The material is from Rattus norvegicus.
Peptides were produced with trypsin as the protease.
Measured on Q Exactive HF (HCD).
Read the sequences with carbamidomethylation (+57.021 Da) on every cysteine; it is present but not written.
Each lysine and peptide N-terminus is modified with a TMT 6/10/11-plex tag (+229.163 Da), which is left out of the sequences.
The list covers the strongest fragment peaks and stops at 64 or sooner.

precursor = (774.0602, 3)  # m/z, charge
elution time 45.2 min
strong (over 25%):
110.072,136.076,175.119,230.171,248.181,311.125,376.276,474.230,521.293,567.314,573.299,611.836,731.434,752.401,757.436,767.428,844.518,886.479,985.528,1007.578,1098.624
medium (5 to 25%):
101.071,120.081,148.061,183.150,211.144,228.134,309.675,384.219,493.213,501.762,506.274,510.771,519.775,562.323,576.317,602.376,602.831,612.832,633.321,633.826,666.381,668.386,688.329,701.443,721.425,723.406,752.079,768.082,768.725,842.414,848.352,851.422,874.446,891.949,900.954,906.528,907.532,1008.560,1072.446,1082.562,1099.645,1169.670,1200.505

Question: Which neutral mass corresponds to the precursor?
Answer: The expression (m/z − 1.00728) × 3 evaluates to 2319.159 Da.

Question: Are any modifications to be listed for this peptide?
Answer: Nope.

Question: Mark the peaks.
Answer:
136.076: imm(Y)
731.434: b5
844.518: b6
110.072: imm(H)
230.171: cleaved tag
175.119: y1
573.299: y5
474.230: y4
1007.578: b7
521.293: b3
848.352: y7
1072.446: y9
874.446: b13++
493.213: y8++
1200.505: y10
688.329: y6
101.071: imm(Q)

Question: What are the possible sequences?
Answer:
  GYAPLLYLQSHCDVPSDR (very high, 99%)

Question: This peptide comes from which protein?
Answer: GDP-fucose protein O-fucosyltransferase 4 (Fut11, Q68FV3), residues 208 to 225.

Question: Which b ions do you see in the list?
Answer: b3, b5, b6, b7 and b13.

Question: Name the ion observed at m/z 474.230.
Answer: The peak at m/z 474.230 is assigned to y4, which represents the last 4 residues (PSDR), charge 1+.